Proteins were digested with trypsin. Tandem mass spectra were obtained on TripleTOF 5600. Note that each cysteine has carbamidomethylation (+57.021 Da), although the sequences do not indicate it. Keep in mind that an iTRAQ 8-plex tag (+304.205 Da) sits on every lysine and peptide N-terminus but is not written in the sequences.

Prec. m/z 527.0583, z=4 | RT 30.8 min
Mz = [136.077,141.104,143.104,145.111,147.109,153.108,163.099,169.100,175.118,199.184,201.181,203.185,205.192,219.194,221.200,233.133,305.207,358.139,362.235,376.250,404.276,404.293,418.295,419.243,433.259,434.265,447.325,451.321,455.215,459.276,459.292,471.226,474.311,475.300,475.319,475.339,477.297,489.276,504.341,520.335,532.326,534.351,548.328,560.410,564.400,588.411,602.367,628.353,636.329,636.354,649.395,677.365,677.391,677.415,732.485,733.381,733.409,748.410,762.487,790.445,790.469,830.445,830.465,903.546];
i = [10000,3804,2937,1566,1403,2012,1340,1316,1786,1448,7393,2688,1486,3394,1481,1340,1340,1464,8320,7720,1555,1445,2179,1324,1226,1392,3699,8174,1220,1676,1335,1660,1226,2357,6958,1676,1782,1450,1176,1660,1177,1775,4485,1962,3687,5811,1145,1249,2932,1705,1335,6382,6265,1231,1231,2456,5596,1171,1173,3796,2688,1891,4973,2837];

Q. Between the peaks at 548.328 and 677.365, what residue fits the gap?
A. Between the peaks lies a gap of 129.037, matching glutamate (E), for which the residue mass is 129.043.

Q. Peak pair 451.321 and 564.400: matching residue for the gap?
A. The two peaks differ by 113.079; this matches leucine or isoleucine (L/I), residue mass 113.084.

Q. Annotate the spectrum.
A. 451.321 [y1 +K], 564.400 [y2 +I], 732.485 [y4 +PA], 376.250 [b1 +A], 477.297 [b2 +T], 548.328 [b3 +A], 677.365 [b4 +E], 790.469 [b5 +L], 903.546 [b6 +L], 649.395 [y10-H2O++], 459.292 [b2-H2O], 520.335 [a3]

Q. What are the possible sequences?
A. ATAELLLGADNPAIK (prob. 99%)

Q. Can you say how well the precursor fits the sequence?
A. The expected m/z is 527.0661, making the error -14.8 ppm.

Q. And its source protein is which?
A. Aspartate aminotransferase (Ahy_A06g030505, A0A445CWF5), residues 139 to 153; number of other genes with the same peptide: 1.

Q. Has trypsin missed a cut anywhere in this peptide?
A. Missed sites: 0.